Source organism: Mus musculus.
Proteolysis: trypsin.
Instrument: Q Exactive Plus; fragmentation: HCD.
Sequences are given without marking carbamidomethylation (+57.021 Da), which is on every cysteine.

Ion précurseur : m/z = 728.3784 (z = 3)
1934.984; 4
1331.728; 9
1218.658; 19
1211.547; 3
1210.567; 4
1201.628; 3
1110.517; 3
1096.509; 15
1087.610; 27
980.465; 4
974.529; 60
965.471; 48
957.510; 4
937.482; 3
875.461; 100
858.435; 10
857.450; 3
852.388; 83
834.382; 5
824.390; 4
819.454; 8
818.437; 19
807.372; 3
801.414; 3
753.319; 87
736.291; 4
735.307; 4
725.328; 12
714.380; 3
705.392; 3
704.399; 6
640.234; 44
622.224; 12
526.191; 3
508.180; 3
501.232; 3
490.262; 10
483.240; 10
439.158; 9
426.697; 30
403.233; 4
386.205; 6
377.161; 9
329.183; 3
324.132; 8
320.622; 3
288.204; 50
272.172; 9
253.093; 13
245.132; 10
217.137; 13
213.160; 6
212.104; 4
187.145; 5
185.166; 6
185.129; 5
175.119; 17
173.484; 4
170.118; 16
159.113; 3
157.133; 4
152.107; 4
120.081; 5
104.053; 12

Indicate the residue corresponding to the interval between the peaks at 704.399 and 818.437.
The separation is 114.038, consistent with asparagine (N) at residue mass 114.043.

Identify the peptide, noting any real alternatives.
DHADSNIVIMLVGNK[hydroxyisobutyryl]SDLR
Probability correct: 0.90
Alternatives: nothing close

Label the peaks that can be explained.
immonium M (104.053) | y1 (175.119) | IV-CO internal (185.166) | IV internal (213.160) | IM-CO internal (217.137) | IM internal (245.132) | b2 (253.093) | y2 (288.204) | b6(2+) (320.622) | b3 (324.132) | NK[hydroxyisobutyryl] internal (329.183) | b7(2+) (377.161) | y3-NH3 (386.205) | y3 (403.233) | b8(2+) (426.697) | b4 (439.158) | b9(2+) (483.240) | y4 (490.262) | b5-H2O (508.180) | b5 (526.191) | b6-H2O (622.224) | b6 (640.234) | y5 (704.399) | a7 (725.328) | b7-H2O (735.307) | b7-NH3 (736.291) | b7 (753.319) | y6-NH3 (801.414) | y6 (818.437) | a8 (824.390) | b8-H2O (834.382) | b8 (852.388) | y7-H2O (857.450) | y7-NH3 (858.435) | y7 (875.461) | a9 (937.482) | y8-NH3 (957.510) | b9 (965.471) | y8 (974.529) | y9 (1087.610) | b10 (1096.509) | y10-NH3 (1201.628) | y10 (1218.658) | y11 (1331.728)

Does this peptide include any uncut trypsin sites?
No, none.

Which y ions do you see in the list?
y1, y2, y3, y4, y5, y6, y7, y8, y9, y10 and y11.

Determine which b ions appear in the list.
b2, b3, b4, b5, b6, b7, b8, b9 and b10.

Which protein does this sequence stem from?
Ras-related protein Rab-11B (Rab11b, P46638), residues 111 to 129 (not unique: other genes encoding it, 1).